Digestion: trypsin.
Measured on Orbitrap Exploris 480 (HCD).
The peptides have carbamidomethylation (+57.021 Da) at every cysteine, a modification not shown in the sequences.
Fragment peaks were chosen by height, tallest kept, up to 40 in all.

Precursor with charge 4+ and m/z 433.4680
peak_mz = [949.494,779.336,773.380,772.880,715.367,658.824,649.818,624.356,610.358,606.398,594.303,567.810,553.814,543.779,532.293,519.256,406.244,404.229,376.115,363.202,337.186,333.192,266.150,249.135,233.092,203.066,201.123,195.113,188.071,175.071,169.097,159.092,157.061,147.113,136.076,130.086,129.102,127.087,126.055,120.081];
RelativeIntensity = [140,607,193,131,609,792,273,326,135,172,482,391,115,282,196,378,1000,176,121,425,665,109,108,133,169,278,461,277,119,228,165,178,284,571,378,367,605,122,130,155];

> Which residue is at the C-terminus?
K (lysine).

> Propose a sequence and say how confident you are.
VSDIETHIRECPFK
P(correct): 99%
Not ruled out: none

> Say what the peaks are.
y10++ 658.824
y11++ 715.367
y1-H2O 129.102
y1 147.113
y9++ 594.303
y1-NH3 130.086
y8++ 543.779
y10-H2O++ 649.818
y12++ isotope 773.380
b2-H2O 169.097
F immonium 120.081
y7 949.494
y12++ 772.880

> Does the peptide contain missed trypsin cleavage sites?
1, on the C-terminal side of R9.

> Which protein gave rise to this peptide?
E3 ubiquitin-protein ligase (LOC113494342, A0A7E5VJS4), residues 160 to 173.

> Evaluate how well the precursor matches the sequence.
We calculate m/z 433.4687, so the error is -1.7 ppm.

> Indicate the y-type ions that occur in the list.
y1, y7, y8, y9, y10, y11 and y12.